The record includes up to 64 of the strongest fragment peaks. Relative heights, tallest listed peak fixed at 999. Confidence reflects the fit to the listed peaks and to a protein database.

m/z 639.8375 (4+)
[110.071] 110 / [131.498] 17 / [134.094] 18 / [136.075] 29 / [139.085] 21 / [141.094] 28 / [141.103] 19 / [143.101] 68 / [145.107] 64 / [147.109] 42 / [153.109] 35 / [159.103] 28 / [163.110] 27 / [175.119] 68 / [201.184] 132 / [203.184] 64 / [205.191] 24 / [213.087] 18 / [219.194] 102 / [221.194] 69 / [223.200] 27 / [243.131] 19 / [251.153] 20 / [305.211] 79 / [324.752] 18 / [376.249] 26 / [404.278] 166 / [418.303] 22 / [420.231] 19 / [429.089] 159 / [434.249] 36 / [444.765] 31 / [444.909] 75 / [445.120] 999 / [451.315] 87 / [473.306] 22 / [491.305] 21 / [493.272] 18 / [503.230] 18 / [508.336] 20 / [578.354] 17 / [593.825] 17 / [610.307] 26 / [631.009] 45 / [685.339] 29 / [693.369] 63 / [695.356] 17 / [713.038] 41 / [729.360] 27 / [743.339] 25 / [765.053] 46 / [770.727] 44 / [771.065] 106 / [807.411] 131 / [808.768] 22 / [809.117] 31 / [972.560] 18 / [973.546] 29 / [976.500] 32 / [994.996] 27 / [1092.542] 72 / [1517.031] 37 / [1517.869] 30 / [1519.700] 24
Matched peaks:
ion	m/z
b1 +(+304.21)-V	404.278
b2 +S	491.305
b4 +SD	693.369
b5 +N	807.411
b8 +VAD	1092.542
b11 2+ +LHD	729.360
immonium H	110.071
immonium Y	136.075
whole tag	305.211
Potential peptides:
1) (+304.21)-VSSDNVADLHDK(+304.21)YTSSIP [90%]
PTMs: an iTRAQ 8-plex tag on the N-terminus and an iTRAQ 8-plex tag on K12 | Formula: C97[13C]14H178N28[15N]2O38 | Monoisotopic mass: 2555.3329 Da | Mass error: -4.7 ppm | Share of listed intensity explained: 18% | Backbone bonds with an ion: 6 of 17 | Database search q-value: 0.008 | Source protein: Proteasome subunit beta type-5 (Psmb5, P28075) | Position in protein: 246-263 | Precursor neutral mass: 2555.321 Da | Residues whose order the peaks leave open: S3-D4, V6-D8, L9-D11, K12-P18

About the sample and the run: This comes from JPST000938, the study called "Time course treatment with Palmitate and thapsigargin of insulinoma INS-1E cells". The sample comes from Rattus rattus. Sample details: material: INS-1E insulinoma cells; strain: INS-1E. The digestion used trypsin. Mass spectrometer LTQ Orbitrap Velos, fragmentation HCD.